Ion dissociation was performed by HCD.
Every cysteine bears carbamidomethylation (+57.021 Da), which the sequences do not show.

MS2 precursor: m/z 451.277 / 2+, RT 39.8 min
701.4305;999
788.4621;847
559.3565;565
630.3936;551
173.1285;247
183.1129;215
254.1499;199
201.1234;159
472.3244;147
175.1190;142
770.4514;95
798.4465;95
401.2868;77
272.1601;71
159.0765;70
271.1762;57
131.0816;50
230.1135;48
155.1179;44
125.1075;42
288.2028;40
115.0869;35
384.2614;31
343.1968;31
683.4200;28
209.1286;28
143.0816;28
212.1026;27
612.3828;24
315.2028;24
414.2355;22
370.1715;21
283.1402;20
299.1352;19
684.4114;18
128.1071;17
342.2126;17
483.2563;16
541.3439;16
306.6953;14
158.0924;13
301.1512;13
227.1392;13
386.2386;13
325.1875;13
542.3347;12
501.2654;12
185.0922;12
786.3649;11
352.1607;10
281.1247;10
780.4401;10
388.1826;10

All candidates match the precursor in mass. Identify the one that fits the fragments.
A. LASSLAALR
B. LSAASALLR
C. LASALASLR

Chosen: B (LSAASALLR). Matched b and y ions stand at 5 for A, 12 for B and 7 for C.

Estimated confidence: 0.99
Assignments: y7 (701.4305), y8 (788.4621), y5 (559.3565), y6 (630.3936), a2 (173.1285), b2-18 (183.1129), b3-18 (254.1499), b2 (201.1234), y4 (472.3244), y1 (175.1190), y8-18 (770.4514), y3 (401.2868), b3 (272.1601), int. SA (159.0765), y2-17 (271.1762), int. SA-28 (131.0816), int. SAA (230.1135), y2 (288.2028), int. AA-28 (115.0869), y3-17 (384.2614), b4 (343.1968), y7-18 (683.4200), int. AA (143.0816), int. SAA-18 (212.1026), y6-18 (612.3828), a4 (315.2028), y7-18(2+) (342.2126), b6-18 (483.2563), y5-18 (541.3439), y6-18(2+) (306.6953), y1-17 (158.0924), int. AASA (301.1512), b4-18 (325.1875), y5-17 (542.3347), b6 (501.2654)